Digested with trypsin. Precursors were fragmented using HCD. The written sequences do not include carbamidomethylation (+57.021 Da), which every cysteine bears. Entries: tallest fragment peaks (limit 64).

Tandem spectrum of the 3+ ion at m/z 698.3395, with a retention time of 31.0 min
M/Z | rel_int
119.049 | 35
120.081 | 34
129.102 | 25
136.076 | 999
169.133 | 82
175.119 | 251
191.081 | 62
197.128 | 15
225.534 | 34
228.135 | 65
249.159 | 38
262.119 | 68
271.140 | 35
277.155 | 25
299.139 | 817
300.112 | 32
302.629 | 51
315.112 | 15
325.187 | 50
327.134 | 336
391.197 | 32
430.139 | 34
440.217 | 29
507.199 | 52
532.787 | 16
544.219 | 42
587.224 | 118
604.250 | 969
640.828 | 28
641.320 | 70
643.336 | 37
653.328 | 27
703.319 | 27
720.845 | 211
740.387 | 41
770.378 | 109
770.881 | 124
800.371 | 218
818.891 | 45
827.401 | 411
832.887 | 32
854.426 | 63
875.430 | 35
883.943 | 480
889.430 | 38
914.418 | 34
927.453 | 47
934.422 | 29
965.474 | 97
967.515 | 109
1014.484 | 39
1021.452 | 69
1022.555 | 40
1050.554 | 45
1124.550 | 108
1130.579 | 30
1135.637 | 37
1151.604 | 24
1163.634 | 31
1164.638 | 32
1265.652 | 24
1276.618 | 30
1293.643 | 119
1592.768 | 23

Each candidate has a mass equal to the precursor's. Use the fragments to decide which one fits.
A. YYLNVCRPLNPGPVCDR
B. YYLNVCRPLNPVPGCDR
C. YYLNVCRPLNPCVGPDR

B fits best.

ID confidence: 0.99
What each peak is: y1 = 175.119 | y4 = 507.199 | y5 = 604.250 | y5++ = 302.629 | y6 = 703.319 | y7 = 800.371 | y8 = 914.418 | y10 = 1124.550 | y11++ = 640.828 | y12++ = 720.845 | y13++ = 770.378 | y14++ = 827.401 | y15++ = 883.943 | y16++ = 965.474 | b2 = 327.134 | b3 = 440.217 | b5 = 653.328 | b10 = 1293.643 | y5-NH3 = 587.224 | y14-NH3++ = 818.891 | y15-NH3++ = 875.430 | b10-NH3 = 1276.618 | a2 = 299.139 | a10 = 1265.652 | int. PV-CO = 169.133 | int. PV = 197.128 | int. LN = 228.135 | int. YL-CO = 249.159 | int. YL = 277.155 | int. PGC = 315.112 | int. PLN = 325.187 | int. YLN = 391.197 | int. PGCD = 430.139 | Imm-Y = 136.076 | y13++ 13C = 770.881